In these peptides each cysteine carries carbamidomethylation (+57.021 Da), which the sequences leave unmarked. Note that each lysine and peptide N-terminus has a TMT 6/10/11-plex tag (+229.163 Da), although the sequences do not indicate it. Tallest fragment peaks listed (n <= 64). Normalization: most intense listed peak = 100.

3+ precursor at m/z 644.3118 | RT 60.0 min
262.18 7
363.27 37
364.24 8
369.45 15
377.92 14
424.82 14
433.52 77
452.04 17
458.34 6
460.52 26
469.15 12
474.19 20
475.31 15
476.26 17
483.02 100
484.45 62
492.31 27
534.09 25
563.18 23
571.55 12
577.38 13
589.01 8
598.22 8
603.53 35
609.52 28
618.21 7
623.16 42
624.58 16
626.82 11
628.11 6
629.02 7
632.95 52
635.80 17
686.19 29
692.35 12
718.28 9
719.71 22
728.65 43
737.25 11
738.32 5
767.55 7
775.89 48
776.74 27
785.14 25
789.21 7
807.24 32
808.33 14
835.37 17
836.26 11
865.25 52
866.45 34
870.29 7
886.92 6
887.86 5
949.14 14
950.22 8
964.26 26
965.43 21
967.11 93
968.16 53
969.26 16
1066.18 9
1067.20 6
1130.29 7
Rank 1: VYMNQVCDDTITSR
Confidence in the match: 0.99
Runners-up: n/a
Mods: only the fixed ones; Monoisotopic mass: 1929.9127 Da; Cleavages seen: 11 of 13; From protein: Armadillo repeat-containing X-linked protein 3 (ARMCX3, Q9UH62); Residues: 202-215; Measured neutral mass: 1929.914 Da; Order not fixed by the main ion series: V1-Y2, S13-R14
Annotated peaks: [(262.18, "y2"), (363.27, "y3"), (476.26, "y4"), (577.38, "y5"), (692.35, "y6"), (807.24, "y7"), (967.11, "y8"), (484.45, "y8^2"), (1066.18, "y9"), (534.09, "y9^2"), (598.22, "y10^2"), (492.31, "b2"), (623.16, "b3"), (737.25, "b4"), (865.25, "b5"), (964.26, "b6"), (563.18, "b7^2"), (728.65, "b10^2"), (785.14, "b11^2"), (835.37, "b12^2"), (789.21, "y7-H2O"), (474.19, "b2-H2O"), (775.89, "b11-H2O^2"), (364.24, "y3 13C"), (738.32, "b4 13C"), (808.33, "y7 13C"), (866.45, "b5 13C"), (968.16, "y8 13C"), (1067.20, "y9 13C")]

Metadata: Source species: Homo sapiens. Sample details: run type: fraction series; material: hiPSC-derived pancreatic endocrine cells and adult pancreatic islets (mixed in TMT pool); extract: basic pH reversed-phase peptide fraction. Digestion enzyme: trypsin. Mass spectrometer Orbitrap Fusion, fragmentation CID. Fragment m/z values are accurate only to about 0.5.